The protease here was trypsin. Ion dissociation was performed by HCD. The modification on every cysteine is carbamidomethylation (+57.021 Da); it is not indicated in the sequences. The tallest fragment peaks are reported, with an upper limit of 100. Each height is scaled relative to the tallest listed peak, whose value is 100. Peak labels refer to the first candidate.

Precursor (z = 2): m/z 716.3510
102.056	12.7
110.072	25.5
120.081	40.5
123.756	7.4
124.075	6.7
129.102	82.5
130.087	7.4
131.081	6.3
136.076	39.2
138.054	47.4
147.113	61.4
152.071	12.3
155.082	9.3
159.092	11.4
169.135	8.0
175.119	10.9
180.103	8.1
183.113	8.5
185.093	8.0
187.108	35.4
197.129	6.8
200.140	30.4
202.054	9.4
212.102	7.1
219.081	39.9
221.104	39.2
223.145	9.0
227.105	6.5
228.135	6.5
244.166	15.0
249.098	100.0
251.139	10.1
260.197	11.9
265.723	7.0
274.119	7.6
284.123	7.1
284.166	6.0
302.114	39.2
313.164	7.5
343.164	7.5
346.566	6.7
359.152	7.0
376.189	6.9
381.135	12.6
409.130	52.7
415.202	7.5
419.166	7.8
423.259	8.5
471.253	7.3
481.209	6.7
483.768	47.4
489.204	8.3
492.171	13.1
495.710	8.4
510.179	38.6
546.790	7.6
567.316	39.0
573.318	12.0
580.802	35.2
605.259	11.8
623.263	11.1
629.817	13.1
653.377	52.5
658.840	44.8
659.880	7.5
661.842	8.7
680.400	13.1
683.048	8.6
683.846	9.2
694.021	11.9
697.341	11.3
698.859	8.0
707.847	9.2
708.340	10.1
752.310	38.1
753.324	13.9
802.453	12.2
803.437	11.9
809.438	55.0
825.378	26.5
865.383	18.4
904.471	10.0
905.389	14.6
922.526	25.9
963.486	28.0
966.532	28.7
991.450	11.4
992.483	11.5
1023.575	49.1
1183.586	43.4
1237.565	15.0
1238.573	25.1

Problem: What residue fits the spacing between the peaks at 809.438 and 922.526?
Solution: The spacing comes out at 113.088. That corresponds to leucine or isoleucine (L/I), residue mass 113.084.

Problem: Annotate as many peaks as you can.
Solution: Imm-E = 102.056, Imm-H = 110.072, y1-H2O = 129.102, y1-NH3 = 130.087, Imm-Y = 136.076, y1 = 147.113, a2 = 221.104, b2 = 249.098, y2 = 260.197, a3 = 381.135, b3 = 409.130, y3 = 423.259, b4-H2O = 492.171, b4 = 510.179, y5 = 567.316, b5-H2O = 605.259, b5 = 623.263, y6 = 680.400, precursor-NH3++ = 707.847, b6 = 752.310, y7 = 809.438, b7 = 865.383, b8-NH3 = 905.389, y8 = 922.526, y9 = 1023.575

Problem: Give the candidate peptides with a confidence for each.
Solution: [Gln->pyro-Glu]-QHCTLELGSYIK
Match confidence: very strong

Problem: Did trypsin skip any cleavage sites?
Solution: Zero missed sites.

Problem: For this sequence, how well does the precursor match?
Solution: Compared with the calculated m/z (716.3505), the error amounts to +0.7 ppm.

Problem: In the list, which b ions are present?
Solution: b2, b3, b4, b5, b6 and b7.